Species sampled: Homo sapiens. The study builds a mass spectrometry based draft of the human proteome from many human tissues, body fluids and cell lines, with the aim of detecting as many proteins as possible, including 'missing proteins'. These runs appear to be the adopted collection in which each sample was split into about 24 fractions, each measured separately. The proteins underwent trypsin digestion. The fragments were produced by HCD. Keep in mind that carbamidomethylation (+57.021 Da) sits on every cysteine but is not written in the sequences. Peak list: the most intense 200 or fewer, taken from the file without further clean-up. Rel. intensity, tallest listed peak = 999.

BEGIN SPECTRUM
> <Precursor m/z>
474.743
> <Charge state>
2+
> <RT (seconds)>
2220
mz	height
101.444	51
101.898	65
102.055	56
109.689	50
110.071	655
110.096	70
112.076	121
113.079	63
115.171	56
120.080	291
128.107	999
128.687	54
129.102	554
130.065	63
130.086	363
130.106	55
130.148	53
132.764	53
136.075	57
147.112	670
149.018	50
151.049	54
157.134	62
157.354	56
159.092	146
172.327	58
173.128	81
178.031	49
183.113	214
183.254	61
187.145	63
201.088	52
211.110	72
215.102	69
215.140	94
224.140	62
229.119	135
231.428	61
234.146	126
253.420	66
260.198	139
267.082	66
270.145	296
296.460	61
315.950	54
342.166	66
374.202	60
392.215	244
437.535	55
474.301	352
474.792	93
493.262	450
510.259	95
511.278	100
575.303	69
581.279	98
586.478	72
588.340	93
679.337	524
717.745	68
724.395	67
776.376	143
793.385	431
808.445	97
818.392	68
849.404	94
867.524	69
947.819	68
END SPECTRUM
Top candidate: (+42.01)-LNWTGTSK
How sure: secure
Also possible: -
Molecular formula: C42H65N11O14; Theoretical neutral mass: 947.4712 Da; Share of listed intensity explained: 49%; From protein: Activator of 90 kDa heat shock protein ATPase homolog 1 (AHSA1, O95433); Position in protein: 87-94; Organism: Homo sapiens
Peak labels:
a1	128.107
y1-H2O	129.102
y1-NH3	130.086
y1-H2O iso1	130.106
y1	147.112
imm. W	159.092
y2	234.146
b2	270.145
y4-H2O	374.202
y4	392.215
y5	493.262
y6	679.337
y7	793.385